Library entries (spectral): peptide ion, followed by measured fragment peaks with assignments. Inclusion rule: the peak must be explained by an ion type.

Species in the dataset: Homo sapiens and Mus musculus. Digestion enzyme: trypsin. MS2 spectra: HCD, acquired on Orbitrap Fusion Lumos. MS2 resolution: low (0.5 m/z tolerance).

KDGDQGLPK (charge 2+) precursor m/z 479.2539
129.1:189 [y1-H2O] 147.2:72 [y1] 226.1:286 [b2-H2O or y2-H2O] 244.1:198 [y2 or b2] 301.4:210 [b3 or b6 2+] 329.3:87 [y6 2+] 416.3:58 [b4] 584.3:55 [b6-NH3] 601.4:999 [b6] 602.3:295 [b6 13C]
714.5:180 [y7 or b7]
Conf.: confident, 99%

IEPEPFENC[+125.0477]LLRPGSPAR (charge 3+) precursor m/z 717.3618
215.2:133 [a2] 243.2:89 [b2] 343.3:154 [y3] 561.6:387 [y14 3+] 584.3:42 [y6] 655.2:106 [y11 2+] 719.5:202 [y12 2+] 793.2:93 [y13 2+] 841.7:999 [y14 2+] 906.2:64 [y15 2+]
954.7:533 [y16 2+] 1019.2:27 [y17 2+]
Conf.: confident, 99%

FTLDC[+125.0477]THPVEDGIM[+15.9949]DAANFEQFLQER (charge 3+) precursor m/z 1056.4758
175.1:447 [y1] 221.1:226 [a2] 231.2:168 [b2-H2O] 249.2:295 [b2] 304.2:308 [y2] 334.2:300 [a3] 344.2:168 [b3-H2O] 432.2:650 [y3] 433.3:172 [y3 13C] 545.3:453 [y4]
692.4:604 [y5] 693.4:194 [y5 13C] 803.4:179 [y6-NH3] 820.4:710 [y6] 821.4:244 [y6 13C] 864.5:377 [y14 2+] 908.7:248 [b15 2+] 943.4:373 [b7] 944.5:210 [b7 13C] 949.5:923 [y7]
1079.6:212 [y8-NH3] 1096.6:830 [y8] 1097.6:411 [y8 13C] 1193.6:238 [y9-NH3] 1194.7:207 [y9-NH3 13C] 1210.6:999 [y9] 1211.6:736 [y9 13C] 1281.6:679 [y10] 1352.7:219 [y11] 1353.7:218 [y11 13C]
1383.7:185 [b11] 1440.6:287 [b12] 1441.6:182 [b12 13C] 1553.7:234 [b13] 1554.7:258 [b13 13C]
Conf.: confident, 99%

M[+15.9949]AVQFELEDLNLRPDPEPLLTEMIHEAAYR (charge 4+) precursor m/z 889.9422
191.1:563 [a2] 219.1:870 [b2] 318.2:999 [b3] 373.9:333 [y6 2+] 430.2:191 [y7 2+] 446.2:204 [b4] 480.3:244 [y4] 609.3:323 [y5] 667.4:200 [y11 2+] 746.4:640 [y6]
747.4:396 [y6 13C] 772.5:603 [y13 2+] 859.5:358 [y7] 908.5:320 [y23 3+] 946.1:456 [y24 3+] 1038.2:994 [y26 3+] 1069.4:261 [y18 2+] 1080.9:507 [y27 3+] 1119.6:333 [y9] 1220.5:569 [y10]
1221.6:278 [y10 13C] 1239.9:235 [y21 2+] 1297.4:321 [y22 2+] 1333.6:280 [y11] 1418.7:261 [y24 2+] 1483.1:369 [y25 2+] 1543.8:203 [y13]
Conf.: confident, 99%

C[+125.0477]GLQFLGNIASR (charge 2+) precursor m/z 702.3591
120.1:634 [immonium F] 175.1:139 [y1] 201.1:144 [a1] 262.2:157 [y2] 286.1:437 [b2] 333.2:191 [y3] 371.2:448 [a3] 399.2:416 [b3] 446.3:78 [y4] 527.2:419 [b4]
528.2:129 [b4 13C] 560.3:140 [y5] 600.3:88 [y6-NH3] 617.3:999 [y6] 618.3:269 [y6 13C] 656.3:85 [b5-H2O] 674.3:410 [b5] 675.4:101 [b5 13C] 730.4:637 [y7] 731.4:190 [y7 13C]
877.5:733 [y8] 878.5:302 [y8 13C] 1005.6:280 [y9] 1006.6:150 [y9 13C]
Conf.: confident, 99%